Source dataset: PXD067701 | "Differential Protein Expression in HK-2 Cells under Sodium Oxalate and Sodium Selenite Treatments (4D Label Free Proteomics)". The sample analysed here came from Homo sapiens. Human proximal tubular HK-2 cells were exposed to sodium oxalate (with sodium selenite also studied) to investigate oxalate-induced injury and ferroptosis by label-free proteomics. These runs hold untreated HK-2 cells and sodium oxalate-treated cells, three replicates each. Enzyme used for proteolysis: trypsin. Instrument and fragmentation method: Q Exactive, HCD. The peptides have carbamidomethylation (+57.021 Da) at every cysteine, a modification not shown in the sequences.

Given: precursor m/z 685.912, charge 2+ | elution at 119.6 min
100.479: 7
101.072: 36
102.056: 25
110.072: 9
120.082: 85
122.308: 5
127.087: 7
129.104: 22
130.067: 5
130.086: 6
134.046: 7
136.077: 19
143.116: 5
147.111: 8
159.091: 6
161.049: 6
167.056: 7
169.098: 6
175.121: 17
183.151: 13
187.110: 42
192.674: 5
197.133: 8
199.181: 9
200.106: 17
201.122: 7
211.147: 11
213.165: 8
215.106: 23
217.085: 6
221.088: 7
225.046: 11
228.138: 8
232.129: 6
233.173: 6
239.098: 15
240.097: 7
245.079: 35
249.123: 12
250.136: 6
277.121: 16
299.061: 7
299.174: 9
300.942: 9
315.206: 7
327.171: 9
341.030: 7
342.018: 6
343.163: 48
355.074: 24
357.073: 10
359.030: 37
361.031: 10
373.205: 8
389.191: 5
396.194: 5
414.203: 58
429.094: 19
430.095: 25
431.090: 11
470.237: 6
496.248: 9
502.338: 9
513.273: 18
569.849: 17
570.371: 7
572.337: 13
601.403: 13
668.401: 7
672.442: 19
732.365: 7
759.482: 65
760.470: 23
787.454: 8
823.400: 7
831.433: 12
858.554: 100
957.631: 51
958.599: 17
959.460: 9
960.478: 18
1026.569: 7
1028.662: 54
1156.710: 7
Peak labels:
m/z 858.554: y8
m/z 759.482: y7
m/z 414.203: b4
m/z 1028.662: y10
m/z 957.631: y9
m/z 343.163: b3
m/z 187.110: a2
m/z 101.072: imm(Q)
m/z 215.106: b2
m/z 672.442: y6
m/z 513.273: b5
m/z 175.121: y1
m/z 569.849: y11-H2O^2
m/z 601.403: y5
m/z 502.338: y4
m/z 299.174: int(VQA)
m/z 496.248: b5-NH3
m/z 1156.710: y11
m/z 396.194: b4-H2O
Candidate: DVQAVVSAVTLLR (confidence 99%)
Molecular formula: C60H107N17O19
Theoretical neutral mass: 1369.7929 Da
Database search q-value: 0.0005
Protein: Unhealthy ribosome biogenesis protein 2 homolog (URB2, Q14146)
Protein positions: 1263-1275
Taxon: Homo sapiens
Neutral mass: 1369.809 Da
Cleavage: one end was not made by the enzyme
Order not fixed by the main ion series: D1-V2, T10-L12